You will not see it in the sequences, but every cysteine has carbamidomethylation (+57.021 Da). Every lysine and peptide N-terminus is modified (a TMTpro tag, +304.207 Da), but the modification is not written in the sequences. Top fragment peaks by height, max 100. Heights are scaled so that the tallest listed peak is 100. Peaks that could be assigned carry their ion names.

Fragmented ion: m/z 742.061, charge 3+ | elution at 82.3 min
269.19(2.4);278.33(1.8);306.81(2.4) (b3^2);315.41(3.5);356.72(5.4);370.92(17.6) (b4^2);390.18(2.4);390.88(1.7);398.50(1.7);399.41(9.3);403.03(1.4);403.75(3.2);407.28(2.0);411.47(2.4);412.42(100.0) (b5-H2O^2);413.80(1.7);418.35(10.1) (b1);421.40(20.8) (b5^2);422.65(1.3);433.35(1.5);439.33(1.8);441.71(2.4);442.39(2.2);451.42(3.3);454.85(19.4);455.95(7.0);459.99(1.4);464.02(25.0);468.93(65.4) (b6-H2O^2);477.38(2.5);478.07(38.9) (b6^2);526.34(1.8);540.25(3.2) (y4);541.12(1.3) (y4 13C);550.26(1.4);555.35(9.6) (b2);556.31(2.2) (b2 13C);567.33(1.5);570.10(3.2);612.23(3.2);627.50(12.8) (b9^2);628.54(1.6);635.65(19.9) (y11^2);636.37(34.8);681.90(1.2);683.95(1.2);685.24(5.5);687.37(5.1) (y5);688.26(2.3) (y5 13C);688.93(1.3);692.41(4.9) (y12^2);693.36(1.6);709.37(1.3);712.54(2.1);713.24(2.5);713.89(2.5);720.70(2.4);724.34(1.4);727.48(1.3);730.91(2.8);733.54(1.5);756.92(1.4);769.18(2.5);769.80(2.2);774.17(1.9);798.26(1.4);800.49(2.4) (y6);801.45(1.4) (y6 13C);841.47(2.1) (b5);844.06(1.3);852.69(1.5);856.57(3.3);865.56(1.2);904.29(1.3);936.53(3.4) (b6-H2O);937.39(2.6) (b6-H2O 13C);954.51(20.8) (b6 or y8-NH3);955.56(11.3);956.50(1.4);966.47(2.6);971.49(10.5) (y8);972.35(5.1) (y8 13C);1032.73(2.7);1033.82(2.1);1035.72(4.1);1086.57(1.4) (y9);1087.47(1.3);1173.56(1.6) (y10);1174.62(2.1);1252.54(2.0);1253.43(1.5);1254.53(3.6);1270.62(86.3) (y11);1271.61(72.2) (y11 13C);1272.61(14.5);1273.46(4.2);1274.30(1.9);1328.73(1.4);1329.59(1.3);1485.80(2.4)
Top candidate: IHGQTIPSDGNIFTYTR
Estimated probability: 0.99
Not ruled out: none in contention
Modified residues: only the fixed ones
Protein: Aldehyde dehydrogenase, cytosolic 1 (Aldh1a7, O35945)
Protein's organism: Mus musculus
Order not shown by the fragments: G10-N11, T14-R17

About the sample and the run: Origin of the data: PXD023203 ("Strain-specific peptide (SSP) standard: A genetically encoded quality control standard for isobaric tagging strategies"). The sample analysed here came from Mus musculus. For digestion, trypsin was used. Instrument: Orbitrap Eclipse, CID. Fragment m/z values are accurate only to about 0.5.